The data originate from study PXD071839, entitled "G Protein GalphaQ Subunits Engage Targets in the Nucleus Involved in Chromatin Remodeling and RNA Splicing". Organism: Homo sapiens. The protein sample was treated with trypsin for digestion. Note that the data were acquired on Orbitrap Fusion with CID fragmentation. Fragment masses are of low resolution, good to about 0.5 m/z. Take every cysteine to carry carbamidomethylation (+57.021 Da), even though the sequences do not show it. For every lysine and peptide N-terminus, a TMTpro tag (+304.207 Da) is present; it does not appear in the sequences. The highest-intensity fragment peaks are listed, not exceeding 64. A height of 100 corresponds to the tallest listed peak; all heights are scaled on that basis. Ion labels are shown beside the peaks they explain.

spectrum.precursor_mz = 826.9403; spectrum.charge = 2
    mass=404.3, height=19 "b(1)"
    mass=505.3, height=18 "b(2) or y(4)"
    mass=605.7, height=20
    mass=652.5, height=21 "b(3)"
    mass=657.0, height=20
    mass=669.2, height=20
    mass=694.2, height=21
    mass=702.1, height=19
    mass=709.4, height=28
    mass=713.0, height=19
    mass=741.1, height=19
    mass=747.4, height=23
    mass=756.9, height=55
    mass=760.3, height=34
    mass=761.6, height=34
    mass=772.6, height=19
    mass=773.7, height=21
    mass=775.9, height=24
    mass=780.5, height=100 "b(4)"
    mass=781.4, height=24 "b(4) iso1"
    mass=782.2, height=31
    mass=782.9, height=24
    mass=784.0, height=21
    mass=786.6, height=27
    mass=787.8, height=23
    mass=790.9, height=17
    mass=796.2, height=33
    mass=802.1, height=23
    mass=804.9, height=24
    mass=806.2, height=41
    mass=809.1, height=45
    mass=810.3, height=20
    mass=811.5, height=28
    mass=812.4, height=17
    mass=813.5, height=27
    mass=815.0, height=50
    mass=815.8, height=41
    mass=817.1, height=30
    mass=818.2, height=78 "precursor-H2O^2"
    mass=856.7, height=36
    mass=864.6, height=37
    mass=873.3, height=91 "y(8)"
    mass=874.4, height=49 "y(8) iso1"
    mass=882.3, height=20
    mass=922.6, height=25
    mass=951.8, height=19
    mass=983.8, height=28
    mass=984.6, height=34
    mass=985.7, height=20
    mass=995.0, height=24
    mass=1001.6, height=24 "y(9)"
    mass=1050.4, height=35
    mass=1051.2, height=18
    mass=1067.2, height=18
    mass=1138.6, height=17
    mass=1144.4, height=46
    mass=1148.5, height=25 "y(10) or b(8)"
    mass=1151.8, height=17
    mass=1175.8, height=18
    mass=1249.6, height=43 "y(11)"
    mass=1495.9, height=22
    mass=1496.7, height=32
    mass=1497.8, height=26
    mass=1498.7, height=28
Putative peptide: VTFQPPSSIGCR (99%)
Chemical formula: C66[13C]7H118N18[15N]2O21S
Source protein: Shootin-1 (SHTN1, A0MZ66)
Species: Homo sapiens
Neutral mass: 1651.866 Da
Order taken from the database: T2-F3, P5-R12